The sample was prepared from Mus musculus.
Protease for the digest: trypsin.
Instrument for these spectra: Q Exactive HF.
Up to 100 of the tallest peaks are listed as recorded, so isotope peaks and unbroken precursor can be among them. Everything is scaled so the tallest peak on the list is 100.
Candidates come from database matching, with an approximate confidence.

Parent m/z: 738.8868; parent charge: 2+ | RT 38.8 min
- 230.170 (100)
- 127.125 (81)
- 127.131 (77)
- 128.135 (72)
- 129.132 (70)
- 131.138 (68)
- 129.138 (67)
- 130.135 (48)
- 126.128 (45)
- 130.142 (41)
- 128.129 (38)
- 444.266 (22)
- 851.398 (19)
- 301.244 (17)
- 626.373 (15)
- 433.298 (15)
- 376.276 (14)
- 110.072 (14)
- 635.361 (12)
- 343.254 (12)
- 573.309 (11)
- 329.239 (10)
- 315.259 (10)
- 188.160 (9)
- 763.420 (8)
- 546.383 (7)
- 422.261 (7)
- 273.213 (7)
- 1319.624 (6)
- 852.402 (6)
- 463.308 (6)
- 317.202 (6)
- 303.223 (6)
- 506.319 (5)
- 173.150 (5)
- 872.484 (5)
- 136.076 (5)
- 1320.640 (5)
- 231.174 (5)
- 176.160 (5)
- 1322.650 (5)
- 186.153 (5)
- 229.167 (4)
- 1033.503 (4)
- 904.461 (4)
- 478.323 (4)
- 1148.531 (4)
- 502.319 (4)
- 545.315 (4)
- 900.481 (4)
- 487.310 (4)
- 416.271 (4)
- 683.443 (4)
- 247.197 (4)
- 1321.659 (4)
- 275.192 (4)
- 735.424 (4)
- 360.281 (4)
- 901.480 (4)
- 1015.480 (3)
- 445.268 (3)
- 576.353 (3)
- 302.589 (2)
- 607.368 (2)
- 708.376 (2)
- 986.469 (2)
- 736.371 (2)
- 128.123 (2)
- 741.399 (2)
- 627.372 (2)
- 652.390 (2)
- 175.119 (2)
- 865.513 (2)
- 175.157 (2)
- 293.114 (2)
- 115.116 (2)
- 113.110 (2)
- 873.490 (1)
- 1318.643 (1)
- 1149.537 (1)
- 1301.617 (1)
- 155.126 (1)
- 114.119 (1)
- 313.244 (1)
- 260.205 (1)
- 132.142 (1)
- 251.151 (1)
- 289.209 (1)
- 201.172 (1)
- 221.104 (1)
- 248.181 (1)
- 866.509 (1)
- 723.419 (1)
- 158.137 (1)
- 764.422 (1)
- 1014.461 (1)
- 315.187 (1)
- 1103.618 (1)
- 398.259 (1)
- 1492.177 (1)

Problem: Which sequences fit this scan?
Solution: (tmt)-VDEYDYSK(tmt), 0.99

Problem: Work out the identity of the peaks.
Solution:
- 376.276: y1 +K(tmt)
- 463.308: y2 +S
- 626.373: y3 +Y
- 741.399: y4 +D
- 904.461: y5 +Y
- 1033.503: y6 +E
- 1148.531: y7 +D
- 329.239: b1 +(tmt)-V
- 444.266: b2 +D
- 573.309: b3 +E
- 736.371: b4 +Y
- 851.398: b5 +D
- 1014.461: b6 +Y
- 301.244: a1
- 416.271: a2
- 545.315: a3
- 708.376: a4
- 986.469: a6
- 136.076: imm. Y
- 230.170: whole tag
- 126.128: reporter
- 127.125: reporter
- 127.131: reporter
- 128.123: reporter
- 128.129: reporter
- 128.135: reporter
- 129.132: reporter
- 129.138: reporter
- 130.135: reporter
- 130.142: reporter
- 131.138: reporter
- 132.142: reporter M+1
- 231.174: whole tag M+1
- 445.268: b2 M+1
- 627.372: y3 M+1
- 852.402: b5 M+1
- 1149.537: y7 M+1

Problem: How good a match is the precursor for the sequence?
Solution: The deviation from the calculated m/z of 738.8848 is +2.8 ppm.

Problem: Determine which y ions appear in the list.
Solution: y1, y2, y3, y4, y5, y6 and y7.

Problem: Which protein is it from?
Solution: Succinate dehydrogenase [ubiquinone] flavoprotein subunit, mitochondrial (Sdha, Q8K2B3), residues 601 to 608.

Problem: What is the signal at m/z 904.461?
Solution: You are looking at y5 at m/z 904.461, which corresponds to the last 5 residues (YDYSK), charge 1+.